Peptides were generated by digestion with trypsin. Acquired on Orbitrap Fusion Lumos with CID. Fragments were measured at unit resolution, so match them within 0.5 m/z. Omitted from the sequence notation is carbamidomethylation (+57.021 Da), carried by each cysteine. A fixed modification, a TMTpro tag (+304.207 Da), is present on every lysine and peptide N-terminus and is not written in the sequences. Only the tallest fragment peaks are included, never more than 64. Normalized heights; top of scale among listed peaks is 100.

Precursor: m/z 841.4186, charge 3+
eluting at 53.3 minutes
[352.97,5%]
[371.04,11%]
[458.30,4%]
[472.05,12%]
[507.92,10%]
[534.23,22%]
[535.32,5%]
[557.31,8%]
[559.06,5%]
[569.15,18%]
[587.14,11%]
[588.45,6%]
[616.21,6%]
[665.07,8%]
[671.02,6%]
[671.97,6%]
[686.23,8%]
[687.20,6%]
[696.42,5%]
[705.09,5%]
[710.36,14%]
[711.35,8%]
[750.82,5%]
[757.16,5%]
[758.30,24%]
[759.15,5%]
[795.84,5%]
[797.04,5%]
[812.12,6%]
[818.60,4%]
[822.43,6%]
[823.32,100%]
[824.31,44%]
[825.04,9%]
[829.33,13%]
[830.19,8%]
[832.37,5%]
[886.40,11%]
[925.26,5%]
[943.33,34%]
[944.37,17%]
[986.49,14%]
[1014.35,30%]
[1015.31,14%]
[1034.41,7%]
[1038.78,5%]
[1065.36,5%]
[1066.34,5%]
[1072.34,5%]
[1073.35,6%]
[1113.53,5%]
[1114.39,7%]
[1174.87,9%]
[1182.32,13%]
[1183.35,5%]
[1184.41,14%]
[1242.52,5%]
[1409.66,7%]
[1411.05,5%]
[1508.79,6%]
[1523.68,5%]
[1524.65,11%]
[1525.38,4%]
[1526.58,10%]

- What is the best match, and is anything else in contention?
  ELYIPSGESEVAGGASHSSGQR
Reliability: 0.99

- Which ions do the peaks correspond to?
  507.92  y11²⁺
534.23  y5
535.32  y5 13C
557.31  y12²⁺
710.36  b3
711.35  b3 13C
758.30  y7
759.15  y7 13C
823.32  b4
824.31  b4 13C
829.33  y8
830.19  y8 13C
886.40  y9
943.33  y10
944.37  y10 13C
986.49  b17-H2O²⁺ or b17-NH3²⁺
1014.35  y11
1015.31  y11 13C
1113.53  y12
1174.87  b21²⁺
1242.52  y13
1409.66  b10
1508.79  b11

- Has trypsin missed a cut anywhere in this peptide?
  None.